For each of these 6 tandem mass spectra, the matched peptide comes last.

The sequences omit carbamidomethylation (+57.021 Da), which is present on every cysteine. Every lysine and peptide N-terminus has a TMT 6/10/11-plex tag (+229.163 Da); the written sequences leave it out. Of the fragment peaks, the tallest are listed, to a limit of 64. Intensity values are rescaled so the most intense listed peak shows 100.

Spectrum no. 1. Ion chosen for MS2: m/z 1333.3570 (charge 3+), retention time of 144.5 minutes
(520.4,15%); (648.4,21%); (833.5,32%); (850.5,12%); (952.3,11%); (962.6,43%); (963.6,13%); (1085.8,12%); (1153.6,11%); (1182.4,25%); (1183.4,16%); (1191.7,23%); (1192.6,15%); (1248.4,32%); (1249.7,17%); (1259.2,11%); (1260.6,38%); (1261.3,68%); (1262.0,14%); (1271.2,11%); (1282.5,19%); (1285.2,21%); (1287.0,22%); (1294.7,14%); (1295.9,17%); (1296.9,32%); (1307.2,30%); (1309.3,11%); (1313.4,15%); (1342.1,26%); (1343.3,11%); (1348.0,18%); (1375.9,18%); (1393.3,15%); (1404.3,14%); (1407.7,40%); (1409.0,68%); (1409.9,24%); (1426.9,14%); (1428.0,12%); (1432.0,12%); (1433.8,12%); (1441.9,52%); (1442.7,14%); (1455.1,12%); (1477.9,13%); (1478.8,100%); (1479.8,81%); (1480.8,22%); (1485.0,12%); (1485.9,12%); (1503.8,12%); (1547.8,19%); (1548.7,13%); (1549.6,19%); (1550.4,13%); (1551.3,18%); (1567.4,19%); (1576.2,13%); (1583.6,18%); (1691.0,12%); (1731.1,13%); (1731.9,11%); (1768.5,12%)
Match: TEGFSVTLDDLAPDTTYLVQVQALTQEGQGAGSK 0.90
Modified residues: only the fixed ones
Chemical formula: C169[13C]8H283N41[15N]2O61
Backbone bonds with an ion: 15 of 33
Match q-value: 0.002
Protein's organism: Homo sapiens
Peak identities:
520.4,y3
648.4,y5
833.5,y7
850.5,b6
962.6,y8
963.6,y8 isotope
1191.7,y10
1192.6,y10 isotope
1248.4,b21 2+
1260.6,y22 2+
1294.7,b10
1348.0,b23 2+
1375.9,y12
1404.3,b24 2+
1407.7,b11
1455.1,b25 2+
1478.8,b12
1479.8,b12 isotope
1485.9,y13-H2O
1503.8,y13
1583.6,b27 2+
1691.0,b14
1731.1,y15 or b31-H2O 2+
1768.5,b32 2+

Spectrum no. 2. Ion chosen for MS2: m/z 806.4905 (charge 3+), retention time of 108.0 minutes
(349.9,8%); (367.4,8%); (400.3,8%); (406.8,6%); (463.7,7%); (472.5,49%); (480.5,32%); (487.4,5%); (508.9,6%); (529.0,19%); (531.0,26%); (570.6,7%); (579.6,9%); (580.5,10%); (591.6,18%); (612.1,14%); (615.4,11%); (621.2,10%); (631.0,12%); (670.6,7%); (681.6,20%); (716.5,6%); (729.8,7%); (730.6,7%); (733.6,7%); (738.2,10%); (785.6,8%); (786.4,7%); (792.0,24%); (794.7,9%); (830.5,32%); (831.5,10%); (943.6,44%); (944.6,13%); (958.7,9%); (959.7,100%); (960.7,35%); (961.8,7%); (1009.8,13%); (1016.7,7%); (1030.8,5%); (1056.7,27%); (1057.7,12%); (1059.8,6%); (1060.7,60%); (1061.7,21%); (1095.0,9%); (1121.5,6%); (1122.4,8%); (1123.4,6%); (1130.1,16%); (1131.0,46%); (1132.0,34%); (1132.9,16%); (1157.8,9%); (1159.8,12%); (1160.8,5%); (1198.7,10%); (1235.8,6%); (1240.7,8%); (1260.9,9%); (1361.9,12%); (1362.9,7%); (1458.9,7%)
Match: GISQTNLITTVTPEKK 0.99
Modified residues: only the fixed ones
Chemical formula: C99[13C]12H192N23[15N]3O32
Backbone bonds with an ion: 12 of 15
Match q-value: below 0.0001
Protein's organism: Homo sapiens
Peak identities:
367.4,y2 2+
400.3,b2
472.5,b7 2+
480.5,y4 2+
487.4,b3
529.0,b8 2+
531.0,y5 2+
570.6,b9-H2O 2+
579.6,b9 2+
580.5,y6 2+
615.4,b4
621.2,b10-H2O 2+
631.0,y7 2+
670.6,b11-H2O 2+
681.6,y8 2+
716.5,b5
733.6,y2
738.2,y9 2+
785.6,y10-H2O 2+
794.7,y10 2+
830.5,b6
831.5,b6 isotope
943.6,b7
944.6,b7 isotope
959.7,y4
960.7,y4 isotope
1009.8,y14 2+
1056.7,b8
1057.7,b8 isotope
1060.7,y5
1061.7,y5 isotope
1157.8,b9
1159.8,y6
1160.8,y6 isotope
1240.7,b10-H2O
1260.9,y7
1361.9,y8
1362.9,y8 isotope
1458.9,b12

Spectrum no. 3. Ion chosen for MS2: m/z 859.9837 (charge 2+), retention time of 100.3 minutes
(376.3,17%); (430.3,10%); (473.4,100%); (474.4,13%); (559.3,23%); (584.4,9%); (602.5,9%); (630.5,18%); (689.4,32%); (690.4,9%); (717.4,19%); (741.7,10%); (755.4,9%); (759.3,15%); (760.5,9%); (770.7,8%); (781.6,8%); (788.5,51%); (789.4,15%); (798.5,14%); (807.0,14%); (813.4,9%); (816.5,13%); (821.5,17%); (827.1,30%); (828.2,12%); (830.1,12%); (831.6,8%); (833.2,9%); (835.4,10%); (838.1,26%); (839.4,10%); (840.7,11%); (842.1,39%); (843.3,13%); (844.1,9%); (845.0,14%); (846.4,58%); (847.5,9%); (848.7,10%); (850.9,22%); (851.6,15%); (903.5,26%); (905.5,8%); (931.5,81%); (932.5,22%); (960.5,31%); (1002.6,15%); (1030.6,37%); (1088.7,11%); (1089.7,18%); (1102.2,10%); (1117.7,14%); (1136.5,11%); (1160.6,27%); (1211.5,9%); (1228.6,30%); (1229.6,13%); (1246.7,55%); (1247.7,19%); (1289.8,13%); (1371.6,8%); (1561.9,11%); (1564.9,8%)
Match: SIEASVDVSEPK 0.99
Modified residues: only the fixed ones
Chemical formula: C69[13C]8H129N15[15N]2O26
Backbone bonds with an ion: 10 of 11
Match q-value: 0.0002
Protein's organism: Homo sapiens
Peak identities:
376.3,y1
430.3,b2
473.4,y2
474.4,y2 isotope
559.3,b3
584.4,y3-H2O
602.5,y3
630.5,b4
689.4,y4
690.4,y4 isotope
717.4,b5
770.7,y5-H2O
788.5,y5
789.4,y5 isotope
798.5,b6-H2O
816.5,b6
850.9,precursor-H2O 2+
903.5,y6
931.5,b7
932.5,b7 isotope
1002.6,y7
1030.6,b8
1089.7,y8
1117.7,b9
1160.6,y9
1228.6,b10-H2O
1229.6,b10-H2O isotope
1246.7,b10
1247.7,b10 isotope
1289.8,y10

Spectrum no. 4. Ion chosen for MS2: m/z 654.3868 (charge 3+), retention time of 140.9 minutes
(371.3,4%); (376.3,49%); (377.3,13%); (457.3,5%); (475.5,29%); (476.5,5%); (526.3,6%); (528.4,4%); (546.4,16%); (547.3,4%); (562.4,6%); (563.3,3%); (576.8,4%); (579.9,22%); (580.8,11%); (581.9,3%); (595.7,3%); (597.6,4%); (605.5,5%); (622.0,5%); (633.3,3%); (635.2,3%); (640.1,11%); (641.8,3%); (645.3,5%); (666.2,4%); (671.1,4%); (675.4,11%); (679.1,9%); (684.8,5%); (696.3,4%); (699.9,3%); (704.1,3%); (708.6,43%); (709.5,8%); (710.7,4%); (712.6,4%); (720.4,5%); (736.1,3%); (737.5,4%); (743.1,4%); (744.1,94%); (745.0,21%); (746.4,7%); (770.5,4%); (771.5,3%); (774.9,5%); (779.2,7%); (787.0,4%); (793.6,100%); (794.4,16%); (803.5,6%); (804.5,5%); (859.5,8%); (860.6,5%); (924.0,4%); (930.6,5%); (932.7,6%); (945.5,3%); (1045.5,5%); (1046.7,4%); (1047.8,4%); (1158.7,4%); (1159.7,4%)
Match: QFVAALADLQEAVK 0.99
Modified residues: only the fixed ones
Chemical formula: C84[13C]8H151N19[15N]2O25
Backbone bonds with an ion: 8 of 13
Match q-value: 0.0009
Protein's organism: Homo sapiens
Peak identities:
376.3,y1
377.3,y1 isotope
475.5,y2
476.5,y2 isotope
546.4,y3
547.3,y3 isotope
579.9,b9 2+
675.4,y4 or b4
708.6,b11 2+
744.1,b12 2+
746.4,b5
793.6,b13 2+
803.5,y5
859.5,b6
860.6,b6 isotope
930.6,b7
1045.5,b8
1158.7,b9

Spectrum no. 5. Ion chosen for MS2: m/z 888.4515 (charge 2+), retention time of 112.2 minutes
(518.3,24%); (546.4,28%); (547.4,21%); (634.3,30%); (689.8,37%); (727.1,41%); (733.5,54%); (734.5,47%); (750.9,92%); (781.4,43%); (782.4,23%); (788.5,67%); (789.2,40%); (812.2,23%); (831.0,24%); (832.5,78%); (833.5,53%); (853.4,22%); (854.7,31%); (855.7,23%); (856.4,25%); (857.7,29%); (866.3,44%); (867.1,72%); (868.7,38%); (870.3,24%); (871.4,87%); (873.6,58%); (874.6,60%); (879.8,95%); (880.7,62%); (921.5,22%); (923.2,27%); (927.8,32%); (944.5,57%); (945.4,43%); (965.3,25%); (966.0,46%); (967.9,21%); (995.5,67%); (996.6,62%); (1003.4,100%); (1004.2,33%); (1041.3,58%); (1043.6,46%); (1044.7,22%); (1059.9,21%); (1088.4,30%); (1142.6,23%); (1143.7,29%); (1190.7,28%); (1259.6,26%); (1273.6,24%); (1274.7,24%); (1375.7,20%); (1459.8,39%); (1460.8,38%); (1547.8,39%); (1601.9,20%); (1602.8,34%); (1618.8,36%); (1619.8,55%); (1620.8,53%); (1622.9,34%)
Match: SGGSSQVYFMTLNR 0.99
Modified residues: only the fixed ones
Chemical formula: C74[13C]4H123N20[15N]O24S
Backbone bonds with an ion: 8 of 13
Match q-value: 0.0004
Protein's organism: Homo sapiens
Peak identities:
518.3,b4
634.3,y5
733.5,b6
781.4,y6
782.4,y6 isotope
832.5,b7
833.5,b7 isotope
879.8,precursor-H2O 2+
944.5,y7
945.4,y7 isotope
995.5,b8
1043.6,y8
1044.7,y8 isotope
1142.6,b9
1273.6,b10
1274.7,b10 isotope
1459.8,y13
1460.8,y13 isotope
1601.9,b13

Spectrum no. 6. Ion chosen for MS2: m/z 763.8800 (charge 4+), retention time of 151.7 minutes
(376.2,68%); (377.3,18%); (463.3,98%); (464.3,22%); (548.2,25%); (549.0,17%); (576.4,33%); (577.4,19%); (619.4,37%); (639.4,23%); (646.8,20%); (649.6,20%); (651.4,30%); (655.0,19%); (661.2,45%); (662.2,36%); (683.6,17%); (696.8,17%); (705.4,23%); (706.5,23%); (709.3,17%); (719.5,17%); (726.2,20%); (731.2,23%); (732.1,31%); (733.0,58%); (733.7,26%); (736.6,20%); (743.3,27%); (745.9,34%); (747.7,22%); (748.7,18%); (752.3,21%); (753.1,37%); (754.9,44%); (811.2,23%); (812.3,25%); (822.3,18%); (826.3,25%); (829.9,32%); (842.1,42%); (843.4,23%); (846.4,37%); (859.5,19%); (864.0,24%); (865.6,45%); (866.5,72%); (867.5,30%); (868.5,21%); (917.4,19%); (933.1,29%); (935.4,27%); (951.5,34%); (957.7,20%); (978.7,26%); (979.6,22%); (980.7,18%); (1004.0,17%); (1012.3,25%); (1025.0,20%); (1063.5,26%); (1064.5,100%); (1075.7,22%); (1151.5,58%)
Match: ASTLDEIADM(+15.99)VLDNMIASGQLDESIR 0.85
Modified residues: oxidation on M10
Chemical formula: C124[13C]4H215N32[15N]O48S2
Backbone bonds with an ion: 7 of 25
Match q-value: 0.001
Protein's organism: Homo sapiens
Peak identities:
619.4,y5
732.1,y6
846.4,b6
917.4,y8
933.1,b15 2+
1012.3,y18 2+
1025.0,b17 2+

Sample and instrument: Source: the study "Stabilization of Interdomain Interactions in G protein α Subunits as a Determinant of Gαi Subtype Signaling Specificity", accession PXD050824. The sample is from Homo sapiens. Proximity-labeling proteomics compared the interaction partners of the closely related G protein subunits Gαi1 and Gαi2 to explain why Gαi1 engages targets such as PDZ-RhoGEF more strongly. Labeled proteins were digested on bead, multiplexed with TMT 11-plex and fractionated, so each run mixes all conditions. Protein digestion was performed with trypsin. These are CID spectra acquired on Orbitrap Fusion. Fragment masses are of low resolution, good to about 0.5 m/z.